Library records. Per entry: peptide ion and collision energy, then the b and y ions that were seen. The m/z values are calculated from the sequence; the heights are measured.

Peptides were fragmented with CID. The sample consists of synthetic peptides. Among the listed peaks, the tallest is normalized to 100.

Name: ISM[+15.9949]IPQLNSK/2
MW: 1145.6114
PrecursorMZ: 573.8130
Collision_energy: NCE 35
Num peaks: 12
201.1234 1 b2
234.1448 2 y2
348.1588 25 b3
461.2428 26 b4
473.7549 14 y8(2+)
517.2710 15 y9(2+)
589.3304 2 y5
686.3542 100 b6
799.4382 21 b7
913.4811 3 b8
946.5026 7 y8
1033.5347 3 y9

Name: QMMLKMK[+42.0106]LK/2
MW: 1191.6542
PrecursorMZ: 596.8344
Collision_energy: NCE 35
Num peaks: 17
260.1064 29 b2
345.2226 3 y5(2+)
391.1468 21 b3
401.7646 8 y6(2+)
430.3024 27 y3
467.2848 37 y7(2+)
504.2309 9 b4
523.7816 17 b8(2+)
532.8051 30 y8(2+)
561.3429 93 y4
632.3259 3 b5
689.4379 78 y5
763.3663 7 b6
802.5219 53 y6
933.4719 100 b7
1046.5559 24 b8
1064.6029 5 y8

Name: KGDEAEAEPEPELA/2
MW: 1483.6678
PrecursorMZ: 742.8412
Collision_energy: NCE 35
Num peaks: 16
429.2344 52 y4
430.1932 14 b4
501.2303 3 b5
577.2540 2 b11(2+)
630.2729 11 b6
641.7753 45 b12(2+)
655.3297 73 y6
698.3174 77 b13(2+)
701.3101 27 b7
784.3723 14 y7
830.3527 100 b8
855.4094 6 y8
927.4054 2 b9
984.4520 3 y9
1056.4480 92 b10
1282.5433 19 b12

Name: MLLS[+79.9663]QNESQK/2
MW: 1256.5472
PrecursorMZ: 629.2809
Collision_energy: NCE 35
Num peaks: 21
245.1318 50 b2
275.1714 6 y2
303.1481 5 y5(2+)
358.2159 37 b3
362.2034 52 y3
367.1774 3 y6(2+)
450.6766 11 y7(2+)
491.2460 25 y4
507.2186 79 y8(2+)
525.2142 13 b4
563.7606 44 y9(2+)
605.2889 62 y5
653.2728 5 b5
733.3475 21 y6
767.3157 10 b6
896.3583 18 b7
900.3459 100 y7
983.3904 10 b8
1013.4299 81 y8
1111.4490 7 b9
1126.5140 3 y9

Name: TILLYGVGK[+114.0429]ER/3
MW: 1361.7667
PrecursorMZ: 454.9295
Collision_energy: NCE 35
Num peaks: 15
215.1390 14 b2
302.1641 3 y4(2+)
328.2231 2 b3
351.6983 1 y5(2+)
461.7407 6 y7(2+)
518.2827 11 y8(2+)
546.2994 3 y3
574.8248 100 y9(2+)
603.3209 6 y4
604.3705 2 b5
631.3668 2 y10(2+)
661.3920 1 b6
759.4108 2 y6
760.4603 1 b7
922.4741 2 y7

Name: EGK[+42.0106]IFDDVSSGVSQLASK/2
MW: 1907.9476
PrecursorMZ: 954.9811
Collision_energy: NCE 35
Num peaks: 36
305.1819 8 y3
357.1768 21 b3
418.2660 13 y4
470.2609 9 b4
531.7931 2 y11(2+)
546.3246 12 y5
589.3066 2 y12(2+)
617.3293 7 b5
633.3566 79 y6
638.8064 1 b12(2+)
682.3224 5 b13(2+)
720.3542 1 y14(2+)
732.3563 18 b6
776.8963 2 y15(2+)
789.4465 47 y8
802.8937 2 b15(2+)
847.3832 8 b7
861.9491 6 y16(2+)
876.4785 49 y9
881.9283 2 b17(2+)
890.4598 3 y17(2+)
946.4517 16 b8
963.5106 85 y10
1033.4836 11 b9
1062.5790 30 y11
1120.5157 7 b10
1177.6060 38 y12
1276.6056 32 b12
1292.6328 63 y13
1363.6376 29 b13
1439.7013 100 y14
1491.6962 7 b14
1552.7853 31 y15
1604.7803 11 b15
1675.8174 12 b16
1762.8494 5 b17

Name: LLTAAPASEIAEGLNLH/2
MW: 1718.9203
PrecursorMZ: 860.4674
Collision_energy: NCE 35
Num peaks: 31
328.2231 2 b3
383.2037 6 y3
399.2602 2 b4
470.2973 16 b5
496.2878 2 y4
498.2614 4 y9(2+)
553.3093 13 y5
567.3501 3 b6
625.8224 13 y12(2+)
638.3872 1 b7
661.3409 4 y13(2+)
682.3519 8 y6
696.8595 52 y14(2+)
725.4192 2 b8
747.3834 15 y15(2+)
753.3890 15 y7
803.9254 3 y16(2+)
866.4730 2 y8
967.5459 6 b10
995.5156 6 y9
1038.5830 3 b11
1082.5476 6 y10
1153.5848 4 y11
1167.6256 6 b12
1224.6471 2 b13
1250.6376 100 y12
1321.6747 10 y13
1337.7311 5 b14
1392.7118 3 y14
1451.7740 1 b15
1493.7594 1 y15

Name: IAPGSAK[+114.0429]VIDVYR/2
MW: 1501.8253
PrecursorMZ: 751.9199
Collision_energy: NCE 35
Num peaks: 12
338.1823 1 y2
437.2507 2 y3
552.2776 3 y4
659.8593 100 y11(2+)
665.3617 2 y5
695.3779 4 y12(2+)
764.4301 2 y6
951.5622 2 b9
1006.5680 1 y7
1066.5891 1 b10
1077.6051 1 y8
1318.7114 1 y11

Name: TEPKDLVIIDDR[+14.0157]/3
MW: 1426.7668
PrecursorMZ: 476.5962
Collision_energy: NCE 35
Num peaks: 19
189.1346 4 y1
231.0975 21 b2
266.6399 14 y4(2+)
304.1616 7 y2
323.1819 44 y5(2+)
342.6818 1 b6(2+)
372.7162 1 y6(2+)
392.2160 26 b7(2+)
419.1885 41 y3
448.7580 48 b8(2+)
456.2453 9 b4
505.3000 12 b9(2+)
532.2725 53 y4
562.8135 9 b10(2+)
599.3455 100 y10(2+)
645.3566 26 y5
684.3563 5 b6
783.4247 43 b7
896.5088 13 b8

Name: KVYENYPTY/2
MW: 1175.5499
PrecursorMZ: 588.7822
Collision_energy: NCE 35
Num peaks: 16
182.0812 11 y1
228.1707 3 b2
283.1288 8 y2
380.1816 84 y3
391.2340 8 b3
447.7214 5 b7(2+)
498.2453 16 b8(2+)
520.2766 11 b4
543.2449 32 y4
634.3195 16 b5
657.2878 8 y5
786.3304 5 y6
797.3828 100 b6
894.4356 8 b7
949.3938 8 y7
995.4833 53 b8